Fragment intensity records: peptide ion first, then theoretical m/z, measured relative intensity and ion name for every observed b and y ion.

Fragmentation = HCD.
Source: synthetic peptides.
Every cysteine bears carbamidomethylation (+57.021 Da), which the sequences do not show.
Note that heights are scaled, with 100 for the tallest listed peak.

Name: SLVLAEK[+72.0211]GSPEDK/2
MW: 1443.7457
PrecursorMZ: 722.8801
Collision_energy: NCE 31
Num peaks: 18
147.1128 28 y1
201.1234 100 b2
262.1397 9 y2
300.1918 55 b3
413.2758 9 b4
416.7060 4 y7^2
479.2662 7 b9^2
484.3130 3 b5
488.2351 32 y4
516.7458 5 y9^2
573.2878 15 y10^2
575.2672 30 y5
632.2886 32 y6
832.4047 23 y7
961.4473 30 y8
1032.4844 28 y9
1145.5685 40 y10
1244.6368 6 y11

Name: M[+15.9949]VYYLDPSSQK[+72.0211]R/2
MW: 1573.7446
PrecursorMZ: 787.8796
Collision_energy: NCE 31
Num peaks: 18
175.1190 16 y1
247.1111 36 b2
375.2350 4 y2
387.7089 5 y6^2
410.1744 49 b3
503.2936 3 y3
573.2377 4 b4
590.3256 3 y4
664.8277 1 y10^2
677.3577 3 y5
686.3218 3 b5
774.4105 100 y6
889.4374 40 y7
985.4335 1 b8
1002.5214 25 y8
1165.5848 21 y9
1328.6481 19 y10
1427.7166 4 y11

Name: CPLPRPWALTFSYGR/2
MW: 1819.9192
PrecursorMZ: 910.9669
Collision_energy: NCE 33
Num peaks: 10
175.1190 18 y1
232.1404 6 y2
395.2037 8 y3
482.2358 14 y4
629.3042 24 y5
730.3519 47 y6
843.4359 72 y7
914.4730 100 y8
1100.5524 5 y9
1197.6051 8 y10

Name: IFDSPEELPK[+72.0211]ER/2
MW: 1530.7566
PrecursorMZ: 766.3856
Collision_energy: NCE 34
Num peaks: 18
175.1190 16 y1
261.1598 22 b2
304.1616 4 y2
376.1867 16 b3
463.2187 5 b4
504.2776 3 y3
535.2798 19 y8^2
578.7958 2 y9^2
601.3304 71 y4
689.3141 2 b6
714.4145 31 y5
818.3567 2 b7
843.4570 33 y6
972.4996 18 y7
1069.5524 100 y8
1156.5845 34 y9
1271.6113 58 y10
1418.6798 9 y11

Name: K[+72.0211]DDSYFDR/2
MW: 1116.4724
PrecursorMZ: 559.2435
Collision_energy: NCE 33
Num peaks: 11
175.1190 39 y1
290.1459 7 y2
316.1503 100 b2
344.1585 2 y5^2
431.1772 11 b3
437.2143 19 y3
518.2093 4 b4
600.2776 20 y4
687.3097 47 y5
802.3366 74 y6
917.3635 81 y7

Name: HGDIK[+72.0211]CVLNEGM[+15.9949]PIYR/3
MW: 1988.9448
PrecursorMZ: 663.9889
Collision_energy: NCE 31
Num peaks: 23
175.1190 46 y1
195.0876 10 b2
212.1030 8 b4^2
274.6632 12 y4^2
310.1146 11 b3
312.1610 57 b5^2
338.1823 29 y2
376.6916 1 y6^2
423.1987 29 b4
441.2129 33 y7^2
451.2664 5 y3
548.3191 89 y4
554.7764 2 y9^2
604.3106 1 y10^2
619.7953 3 b10^2
623.3148 84 b5
648.3061 24 b11^2
695.3545 11 y5
752.3760 65 y6
881.4186 26 y7
995.4615 100 y8
1108.5455 14 y9
1207.6140 9 y10

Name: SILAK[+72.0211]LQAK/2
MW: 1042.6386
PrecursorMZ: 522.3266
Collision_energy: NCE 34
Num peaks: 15
147.1128 13 y1
201.1234 65 b2
218.1499 11 y2
314.2074 17 b3
330.2080 3 y5^2
346.2085 19 y3
365.7265 3 y6^2
385.2445 36 b4
422.2686 11 y7^2
459.2926 36 y4
585.3607 1 b5
659.4086 48 y5
730.4457 86 y6
826.5033 3 b7
843.5298 100 y7

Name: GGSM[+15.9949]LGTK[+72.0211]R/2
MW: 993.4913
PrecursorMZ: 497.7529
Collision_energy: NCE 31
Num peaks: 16
115.0502 3 b2
175.1190 20 y1
202.0822 11 b3
323.6978 2 y5^2
349.1176 11 b4
375.2350 6 y2
397.2155 9 y6^2
440.7315 5 y7^2
462.2017 6 b5
469.2422 1 y8^2
476.2827 13 y3
519.2231 1 b6
533.3042 100 y4
646.3882 56 y5
793.4236 6 y6
880.4557 1 y7